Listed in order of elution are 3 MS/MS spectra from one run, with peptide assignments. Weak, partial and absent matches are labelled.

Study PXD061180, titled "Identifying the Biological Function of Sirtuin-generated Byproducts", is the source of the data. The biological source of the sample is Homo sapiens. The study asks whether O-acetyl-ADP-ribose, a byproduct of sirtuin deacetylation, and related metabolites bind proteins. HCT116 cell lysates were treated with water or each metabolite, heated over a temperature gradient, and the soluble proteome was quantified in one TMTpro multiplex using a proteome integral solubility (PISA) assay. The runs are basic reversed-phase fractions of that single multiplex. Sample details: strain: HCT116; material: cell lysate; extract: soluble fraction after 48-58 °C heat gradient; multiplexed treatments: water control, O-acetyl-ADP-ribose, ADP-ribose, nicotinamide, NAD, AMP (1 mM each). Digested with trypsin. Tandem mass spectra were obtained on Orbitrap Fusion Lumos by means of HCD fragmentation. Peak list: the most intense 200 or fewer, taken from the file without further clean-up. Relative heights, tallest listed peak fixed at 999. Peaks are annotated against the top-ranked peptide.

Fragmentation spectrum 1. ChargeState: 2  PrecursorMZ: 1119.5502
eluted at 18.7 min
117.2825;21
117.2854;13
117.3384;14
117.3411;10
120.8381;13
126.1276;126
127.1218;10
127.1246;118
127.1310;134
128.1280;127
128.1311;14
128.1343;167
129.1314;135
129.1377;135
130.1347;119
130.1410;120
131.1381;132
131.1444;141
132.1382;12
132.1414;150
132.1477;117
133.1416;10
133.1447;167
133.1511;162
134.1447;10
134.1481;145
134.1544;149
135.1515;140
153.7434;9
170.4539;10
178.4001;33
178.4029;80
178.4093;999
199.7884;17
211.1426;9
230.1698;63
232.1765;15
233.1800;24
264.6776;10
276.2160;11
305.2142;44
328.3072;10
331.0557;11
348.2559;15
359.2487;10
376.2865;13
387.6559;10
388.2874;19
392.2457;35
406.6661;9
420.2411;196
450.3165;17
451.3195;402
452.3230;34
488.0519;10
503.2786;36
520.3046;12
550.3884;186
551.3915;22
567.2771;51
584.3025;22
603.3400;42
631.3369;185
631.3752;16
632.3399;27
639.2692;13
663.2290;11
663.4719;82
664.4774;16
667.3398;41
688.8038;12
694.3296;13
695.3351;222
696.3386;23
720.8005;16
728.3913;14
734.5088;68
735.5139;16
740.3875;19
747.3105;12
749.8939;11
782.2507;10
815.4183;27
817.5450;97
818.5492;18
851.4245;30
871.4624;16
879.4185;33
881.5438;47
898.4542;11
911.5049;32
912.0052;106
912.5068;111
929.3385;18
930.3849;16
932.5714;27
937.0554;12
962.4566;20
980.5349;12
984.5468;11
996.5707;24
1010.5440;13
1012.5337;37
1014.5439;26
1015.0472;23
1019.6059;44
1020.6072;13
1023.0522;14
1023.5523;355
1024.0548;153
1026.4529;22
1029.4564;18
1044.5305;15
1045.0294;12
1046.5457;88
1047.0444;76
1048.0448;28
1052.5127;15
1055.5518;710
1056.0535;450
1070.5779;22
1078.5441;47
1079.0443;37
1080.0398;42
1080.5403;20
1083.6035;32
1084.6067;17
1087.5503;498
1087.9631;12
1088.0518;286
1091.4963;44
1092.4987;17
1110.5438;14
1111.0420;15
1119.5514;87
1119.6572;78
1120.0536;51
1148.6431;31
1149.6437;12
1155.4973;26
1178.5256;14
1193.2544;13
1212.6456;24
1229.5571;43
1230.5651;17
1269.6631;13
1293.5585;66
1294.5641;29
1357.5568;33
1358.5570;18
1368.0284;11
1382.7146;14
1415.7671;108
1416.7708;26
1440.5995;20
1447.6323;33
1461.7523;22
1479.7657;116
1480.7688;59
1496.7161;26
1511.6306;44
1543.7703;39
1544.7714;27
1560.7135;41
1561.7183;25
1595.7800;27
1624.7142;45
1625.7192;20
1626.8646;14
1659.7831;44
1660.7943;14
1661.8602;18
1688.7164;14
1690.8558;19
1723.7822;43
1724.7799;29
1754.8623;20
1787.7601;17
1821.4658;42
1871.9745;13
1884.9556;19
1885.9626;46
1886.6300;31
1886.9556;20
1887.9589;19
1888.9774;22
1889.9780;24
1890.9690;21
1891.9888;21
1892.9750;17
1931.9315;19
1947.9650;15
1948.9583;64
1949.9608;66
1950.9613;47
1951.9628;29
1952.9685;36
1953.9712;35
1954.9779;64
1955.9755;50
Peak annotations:
- y1+, 451.3195
- y2+, 550.3884
- y3+, 663.4719
- y4+, 734.5088
- y5+, 881.5438
- y6+, 996.5707
- y7+, 1083.6035
- y8+, 1212.6456
- b1+, 420.2411
- b6+, 1026.4529
- b7+, 1155.4973
- b9+, 1357.5568
- b12+, 1688.7164
- y5-CH4SO+, 817.5450
- y6-CH4SO+, 932.5714
- y7-CH4SO+, 1019.6059
- y8-CH4SO+, 1148.6431
- y13-CH4SO+, 1754.8623
- b10-CH4SO+, 1440.5995
- b11-CH4SO+, 1511.6306
- b12-CH4SO+, 1624.7142
- b13-CH4SO+, 1723.7822
- a1+, 392.2457
- precursor-CH4SO++, 1087.5503
- precursor-H2O++, 1110.5438
- precursor++, 1119.5514
- cleaved tag, 305.2142
- reporter ion, 126.1276
- reporter ion, 127.1218
- reporter ion, 127.1246
- reporter ion, 127.1310
- reporter ion, 128.1280
- reporter ion, 128.1311
- reporter ion, 128.1343
- reporter ion, 129.1314
- reporter ion, 129.1377
- reporter ion, 130.1347
- reporter ion, 130.1410
- reporter ion, 131.1381
- reporter ion, 131.1444
- reporter ion, 132.1382
- reporter ion, 132.1414
- reporter ion, 132.1477
- reporter ion, 133.1416
- reporter ion, 133.1447
- reporter ion, 133.1511
- reporter ion, 134.1447
- reporter ion, 134.1481
- reporter ion, 134.1544
- reporter ion, 135.1515
- y1+ iso1, 452.3230
- y2+ iso1, 551.3915
- y3+ iso1, 664.4774
- y4+ iso1, 735.5139
- y5-CH4SO+ iso1, 818.5492
- y7-CH4SO+ iso1, 1020.6072
- y7+ iso1, 1084.6067
- precursor-CH4SO++ iso1, 1088.0518
- precursor-H2O++ iso1, 1111.0420
- precursor++ iso1, 1120.0536
- y8-CH4SO+ iso1, 1149.6437
- b9+ iso1, 1358.5570
- b12-CH4SO+ iso1, 1625.7192
- b13-CH4SO+ iso1, 1724.7799
Best hit: [TMTpro]-DMQPSM[Dioxidation]ESDM[Oxidation]ALVK[TMTpro] [likely, 70%]; or [TMTpro]-DM[Dioxidation]QPSMESDM[Oxidation]ALVK[TMTpro] [unlikely, 20%]
The fragments leave the site open.
Source protein: Microtubule-associated protein 4 (MAP4, P27816) | Protein's organism: Homo sapiens

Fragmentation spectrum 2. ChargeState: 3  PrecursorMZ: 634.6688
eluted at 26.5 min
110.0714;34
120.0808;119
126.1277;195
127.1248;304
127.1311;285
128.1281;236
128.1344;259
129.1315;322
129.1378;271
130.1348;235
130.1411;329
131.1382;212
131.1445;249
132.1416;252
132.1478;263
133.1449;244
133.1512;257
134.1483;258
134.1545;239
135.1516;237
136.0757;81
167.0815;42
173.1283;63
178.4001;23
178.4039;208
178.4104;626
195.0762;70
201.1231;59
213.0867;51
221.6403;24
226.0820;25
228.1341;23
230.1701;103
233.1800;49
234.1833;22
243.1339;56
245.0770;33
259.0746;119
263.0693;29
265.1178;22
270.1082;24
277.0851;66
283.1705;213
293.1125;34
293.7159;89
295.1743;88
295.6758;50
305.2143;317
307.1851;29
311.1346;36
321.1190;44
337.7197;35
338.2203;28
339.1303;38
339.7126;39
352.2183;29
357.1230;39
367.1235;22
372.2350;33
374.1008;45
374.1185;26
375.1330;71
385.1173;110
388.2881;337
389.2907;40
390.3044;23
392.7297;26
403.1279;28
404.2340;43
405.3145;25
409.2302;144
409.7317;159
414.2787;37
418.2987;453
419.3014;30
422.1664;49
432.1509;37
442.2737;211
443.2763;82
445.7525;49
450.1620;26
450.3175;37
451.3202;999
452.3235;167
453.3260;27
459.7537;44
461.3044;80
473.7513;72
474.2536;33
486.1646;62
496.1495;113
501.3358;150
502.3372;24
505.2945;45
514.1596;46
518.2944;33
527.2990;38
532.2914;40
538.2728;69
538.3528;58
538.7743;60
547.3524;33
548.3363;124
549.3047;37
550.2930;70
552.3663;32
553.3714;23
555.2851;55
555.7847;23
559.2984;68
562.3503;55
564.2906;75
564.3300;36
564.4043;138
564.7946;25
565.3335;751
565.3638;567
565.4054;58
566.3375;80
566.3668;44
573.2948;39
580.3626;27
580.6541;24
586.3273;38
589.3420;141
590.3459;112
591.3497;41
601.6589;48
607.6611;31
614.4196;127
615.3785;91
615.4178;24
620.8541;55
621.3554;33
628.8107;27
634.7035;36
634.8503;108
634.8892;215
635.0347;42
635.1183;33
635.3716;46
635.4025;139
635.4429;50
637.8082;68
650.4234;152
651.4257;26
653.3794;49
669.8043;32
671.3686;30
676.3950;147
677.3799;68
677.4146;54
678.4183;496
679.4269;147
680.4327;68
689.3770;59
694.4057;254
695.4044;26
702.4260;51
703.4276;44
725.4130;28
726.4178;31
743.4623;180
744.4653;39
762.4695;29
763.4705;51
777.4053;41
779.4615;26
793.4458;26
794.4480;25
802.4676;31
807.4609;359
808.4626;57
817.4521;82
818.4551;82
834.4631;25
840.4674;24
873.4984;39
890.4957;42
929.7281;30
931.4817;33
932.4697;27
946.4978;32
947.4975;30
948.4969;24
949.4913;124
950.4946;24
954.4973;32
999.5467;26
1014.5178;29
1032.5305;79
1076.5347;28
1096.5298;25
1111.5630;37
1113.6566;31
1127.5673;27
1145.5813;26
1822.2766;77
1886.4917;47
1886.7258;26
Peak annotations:
- y1+, 451.3202
- y2+, 564.4043
- b1+, 442.2737
- b1++, 221.6403
- b2+, 589.3420
- b2++, 295.1743
- b3+, 702.4260
- b4+, 817.4521
- b4++, 409.2302
- b5+, 946.4978
- b5++, 473.7513
- b6++, 538.2728
- y4-CH4SO+, 762.4695
- a1+, 414.2787
- Imm-H, 110.0714
- Imm-F, 120.0808
- cleaved tag, 305.2143
- reporter ion, 126.1277
- reporter ion, 127.1248
- reporter ion, 127.1311
- reporter ion, 128.1281
- reporter ion, 128.1344
- reporter ion, 129.1315
- reporter ion, 129.1378
- reporter ion, 130.1348
- reporter ion, 130.1411
- reporter ion, 131.1382
- reporter ion, 131.1445
- reporter ion, 132.1416
- reporter ion, 132.1478
- reporter ion, 133.1449
- reporter ion, 133.1512
- reporter ion, 134.1483
- reporter ion, 134.1545
- reporter ion, 135.1516
- b2++ iso1, 295.6758
- b4++ iso1, 409.7317
- b1+ iso1, 443.2763
- y1+ iso1, 452.3235
- y1+ iso2, 453.3260
- b5++ iso1, 474.2536
- b6++ iso1, 538.7743
- b2+ iso1, 590.3459
- b2+ iso2, 591.3497
- b3+ iso1, 703.4276
- y4-CH4SO+ iso1, 763.4705
- b4+ iso1, 818.4551
- b5+ iso1, 947.4975
- b5+ iso2, 948.4969
Best hit: [TMTpro]-HFIDEEM[Oxidation]DIK[TMTpro] as its M+1 isotope [probable, 90%]
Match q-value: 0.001 | Source protein: Ubiquitin thioesterase OTUB2 (OTUB2, Q96DC9) | Protein's organism: Homo sapiens

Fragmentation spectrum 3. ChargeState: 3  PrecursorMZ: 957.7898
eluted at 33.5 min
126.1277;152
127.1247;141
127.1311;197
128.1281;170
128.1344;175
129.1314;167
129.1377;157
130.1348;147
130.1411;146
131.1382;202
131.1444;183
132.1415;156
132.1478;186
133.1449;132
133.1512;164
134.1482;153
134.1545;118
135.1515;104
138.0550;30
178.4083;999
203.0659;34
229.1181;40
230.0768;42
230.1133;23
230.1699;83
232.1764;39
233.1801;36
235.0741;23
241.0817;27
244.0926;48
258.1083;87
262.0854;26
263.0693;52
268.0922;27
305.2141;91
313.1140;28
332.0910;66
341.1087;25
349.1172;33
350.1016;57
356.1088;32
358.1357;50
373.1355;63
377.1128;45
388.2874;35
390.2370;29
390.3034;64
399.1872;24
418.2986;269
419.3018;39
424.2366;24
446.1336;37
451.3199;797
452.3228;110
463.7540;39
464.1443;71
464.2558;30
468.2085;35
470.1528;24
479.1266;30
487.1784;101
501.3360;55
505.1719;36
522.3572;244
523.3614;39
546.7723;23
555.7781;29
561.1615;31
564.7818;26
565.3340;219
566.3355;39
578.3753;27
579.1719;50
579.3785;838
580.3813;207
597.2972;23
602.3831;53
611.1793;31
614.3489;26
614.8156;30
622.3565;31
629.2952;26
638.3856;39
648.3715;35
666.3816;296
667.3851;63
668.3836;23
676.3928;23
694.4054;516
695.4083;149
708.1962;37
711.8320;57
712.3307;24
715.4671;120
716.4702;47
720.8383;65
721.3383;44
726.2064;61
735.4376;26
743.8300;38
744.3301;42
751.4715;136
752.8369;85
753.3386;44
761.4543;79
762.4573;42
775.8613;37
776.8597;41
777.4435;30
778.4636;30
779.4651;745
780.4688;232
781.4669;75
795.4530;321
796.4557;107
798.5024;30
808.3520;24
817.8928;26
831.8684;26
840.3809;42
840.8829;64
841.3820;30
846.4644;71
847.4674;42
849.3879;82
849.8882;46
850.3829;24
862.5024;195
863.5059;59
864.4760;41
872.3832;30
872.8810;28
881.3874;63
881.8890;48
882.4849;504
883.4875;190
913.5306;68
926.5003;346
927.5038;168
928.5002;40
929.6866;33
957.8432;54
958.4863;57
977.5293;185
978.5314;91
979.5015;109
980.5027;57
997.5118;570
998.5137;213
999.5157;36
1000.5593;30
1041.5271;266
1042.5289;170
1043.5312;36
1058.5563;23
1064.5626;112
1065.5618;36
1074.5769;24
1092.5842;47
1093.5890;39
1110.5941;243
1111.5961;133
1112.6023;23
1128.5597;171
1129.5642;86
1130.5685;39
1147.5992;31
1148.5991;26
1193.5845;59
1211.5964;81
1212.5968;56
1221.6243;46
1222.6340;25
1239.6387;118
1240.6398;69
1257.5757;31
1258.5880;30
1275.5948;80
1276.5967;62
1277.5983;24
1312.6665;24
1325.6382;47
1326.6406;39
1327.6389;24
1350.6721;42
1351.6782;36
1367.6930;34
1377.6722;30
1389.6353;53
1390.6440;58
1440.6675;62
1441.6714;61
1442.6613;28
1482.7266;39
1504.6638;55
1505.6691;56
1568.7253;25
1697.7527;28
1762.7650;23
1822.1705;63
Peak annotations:
- y1+, 451.3199
- y2+, 522.3572
- y3+, 579.3785
- y4+, 694.4054
- y6+, 882.4849
- y7+, 997.5118
- y8+, 1110.5941
- y9+, 1239.6387
- y10+, 1367.6930
- y11+, 1482.7266
- b1+, 418.2986
- b4+, 795.4530
- b5+, 926.5003
- b6+, 1041.5271
- b7+, 1128.5597
- b8+, 1275.5948
- b9+, 1389.6353
- b10+, 1504.6638
- y4-H2O+, 676.3928
- y6-H2O+, 864.4760
- y7-H2O+, 979.5015
- y8-H2O+, 1092.5842
- y9-H2O+, 1221.6243
- y10-NH3+, 1350.6721
- b4-H2O+, 777.4435
- b8-CH4SO+, 1211.5964
- b8-H2O+, 1257.5757
- b9-CH4SO+, 1325.6382
- b10-CH4SO+, 1440.6675
- b11-CH4SO+, 1568.7253
- a1+, 390.3034
- int. DS, 203.0659
- int. LD, 229.1181
- int. ND, 230.0768
- int. QE-CO, 230.1133
- int. SM[Oxidation], 235.0741
- int. DQ, 244.0926
- int. QE, 258.1083
- int. M[Oxidation]N, 262.0854
- int. DSM[Oxidation]-H2O, 332.0910
- int. SM[Oxidation]N, 349.1172
- int. DSM[Oxidation], 350.1016
- int. NDQ, 358.1357
- int. DQE, 373.1355
- int. M[Oxidation]ND, 377.1128
- int. DSM[Oxidation]N, 464.1443
- int. NDQE, 487.1784
- int. M[Oxidation]NDQ, 505.1719
- cleaved tag, 305.2141
- reporter ion, 126.1277
- reporter ion, 127.1247
- reporter ion, 127.1311
- reporter ion, 128.1281
- reporter ion, 128.1344
- reporter ion, 129.1314
- reporter ion, 129.1377
- reporter ion, 130.1348
- reporter ion, 130.1411
- reporter ion, 131.1382
- reporter ion, 131.1444
- reporter ion, 132.1415
- reporter ion, 132.1478
- reporter ion, 133.1449
- reporter ion, 133.1512
- reporter ion, 134.1482
- reporter ion, 134.1545
- reporter ion, 135.1515
- b1+ iso1, 419.3018
- y1+ iso1, 452.3228
- y2+ iso1, 523.3614
- y3+ iso1, 580.3813
- y4+ iso1, 695.4083
- b4+ iso1, 796.4557
- y6+ iso1, 883.4875
- b5+ iso1, 927.5038
- b5+ iso2, 928.5002
- y7-H2O+ iso1, 980.5027
- y7+ iso1, 998.5137
- y7+ iso2, 999.5157
- b6+ iso1, 1042.5289
- b6+ iso2, 1043.5312
- y8-H2O+ iso1, 1093.5890
- y8+ iso1, 1111.5961
- y8+ iso2, 1112.6023
- b7+ iso1, 1129.5642
- b7+ iso2, 1130.5685
- b8-CH4SO+ iso1, 1212.5968
- y9-H2O+ iso1, 1222.6340
- y9+ iso1, 1240.6398
- b8-H2O+ iso1, 1258.5880
- b8+ iso1, 1276.5967
- b8+ iso2, 1277.5983
- b9-CH4SO+ iso1, 1326.6406
- b9-CH4SO+ iso2, 1327.6389
- y10-NH3+ iso1, 1351.6782
- b9+ iso1, 1390.6440
- b10-CH4SO+ iso1, 1441.6714
- b10+ iso1, 1505.6691
Best hit: [TMTpro]-LM[Dioxidation]TIMDSM[Oxidation]NDQELDSTDGAK[TMTpro] [possible, 45%]; or [TMTpro]-LMTIM[Dioxidation]DSM[Oxidation]NDQELDSTDGAK[TMTpro] [possible, 45%]
The fragments leave the site open.
Source protein: Signal recognition particle subunit SRP54 (SRP54, P61011) | Protein's organism: Homo sapiens